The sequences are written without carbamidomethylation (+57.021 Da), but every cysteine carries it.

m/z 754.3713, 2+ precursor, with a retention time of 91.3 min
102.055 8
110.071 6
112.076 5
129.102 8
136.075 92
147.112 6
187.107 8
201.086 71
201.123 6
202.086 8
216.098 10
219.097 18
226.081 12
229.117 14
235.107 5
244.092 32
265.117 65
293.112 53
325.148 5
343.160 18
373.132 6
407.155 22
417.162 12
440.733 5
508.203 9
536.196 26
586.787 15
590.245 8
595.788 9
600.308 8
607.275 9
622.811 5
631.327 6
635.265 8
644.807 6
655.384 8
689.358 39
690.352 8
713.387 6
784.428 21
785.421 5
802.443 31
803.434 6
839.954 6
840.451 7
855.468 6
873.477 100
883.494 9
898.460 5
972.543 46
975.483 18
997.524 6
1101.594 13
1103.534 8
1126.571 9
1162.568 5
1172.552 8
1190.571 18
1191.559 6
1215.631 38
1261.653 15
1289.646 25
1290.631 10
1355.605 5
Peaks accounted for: y(2) +EA (219.097), y(6) (689.358), y(7) +L (802.443), y(8) +A (873.477), y(9) +V (972.543), y(10) +E (1101.594), y(11) +N (1215.631), b(2) +YE (293.112), b(3) +N (407.155), b(4) +E (536.196), b(5) +V (635.265), b(8) +ALR (975.483), b(9) +Q (1103.534), b(10) +S (1190.571), b(10)^2+ (595.788), b(11) +V (1289.646), y(2)-18 (201.086), y(7)-18 (784.428), y(7)-17 (785.421), y(8)-18 (855.468), b(10)-18 (1172.552), b(10)-18^2+ (586.787), a(2) (265.117), a(4) (508.203), a(5) (607.275), a(11) (1261.653), internal SV (187.107), internal EV-28 (201.123), internal QS (216.098), internal EN-18 (226.081), internal EV (229.117), internal EN (244.092), internal NEV-18 (325.148), internal NEV (343.160), internal ENE (373.132), immonium E (102.055), immonium Y (136.075)
Proposed peptide: YENEVALRQSVEA (0.99)
Molecular formula: C64H102N18O24
Precursor error: -2.2 ppm
Cleavages seen: 10 of 12
From protein: Keratin, type I cytoskeletal 10 (KRT10, P13645)
Organism: Homo sapiens
Observed mass: 1506.728 Da
Order taken from the database: Y1-E2, E12-A13

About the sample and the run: Taxon: Homo sapiens. Sample details: material: colorectal tissue, microdissected cells (FFPE); clinical group: normal mucosa. The data were collected using HCD fragmentation.